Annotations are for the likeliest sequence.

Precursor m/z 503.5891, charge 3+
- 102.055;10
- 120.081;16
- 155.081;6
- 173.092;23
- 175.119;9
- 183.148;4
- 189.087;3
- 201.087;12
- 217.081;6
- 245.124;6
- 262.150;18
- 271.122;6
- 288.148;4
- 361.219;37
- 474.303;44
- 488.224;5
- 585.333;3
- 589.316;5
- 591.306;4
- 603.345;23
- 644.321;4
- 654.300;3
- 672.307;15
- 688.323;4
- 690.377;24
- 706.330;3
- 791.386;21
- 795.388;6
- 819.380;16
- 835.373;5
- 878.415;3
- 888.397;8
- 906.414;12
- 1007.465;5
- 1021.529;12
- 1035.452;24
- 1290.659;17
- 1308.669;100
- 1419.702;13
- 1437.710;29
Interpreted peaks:
1308.669  y11
474.303  y4
361.219  y3
1437.710  y12
1035.452  b9
690.377  y6
173.092  a2
603.345  y5
791.386  a7
262.150  y2
1290.659  y11-H2O
120.081  imm. F
819.380  b7
672.307  b6
1419.702  y12-H2O
906.414  b8
1021.529  y9
201.087  b2
102.055  imm. E
175.119  y1
888.397  b8-H2O
245.124  y2-NH3
217.081  int. SE
589.316  y10 2+
1007.465  a9
488.224  b4
288.148  int. MR
644.321  a6
189.087  int. SE-CO
654.300  b6-H2O
878.415  a8
585.333  y5-H2O
Suggested sequence: AEMRPSFSELVSR
Reliability: 0.99
Runners-up: none
Chemical formula: C64H105N19O21S
Calculated monoisotopic mass: 1507.7453 Da
Mass error: +0.1 ppm
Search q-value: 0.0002
Precursor neutral mass: 1507.745 Da

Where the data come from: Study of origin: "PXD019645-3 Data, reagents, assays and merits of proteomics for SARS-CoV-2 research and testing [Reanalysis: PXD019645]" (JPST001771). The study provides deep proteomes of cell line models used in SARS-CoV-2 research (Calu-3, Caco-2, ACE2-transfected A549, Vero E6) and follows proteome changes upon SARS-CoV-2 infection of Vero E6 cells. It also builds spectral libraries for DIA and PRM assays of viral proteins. Conditions of this sample: material: cells. Protease used: trypsin. What were the spectra measured on? Orbitrap Fusion Lumos.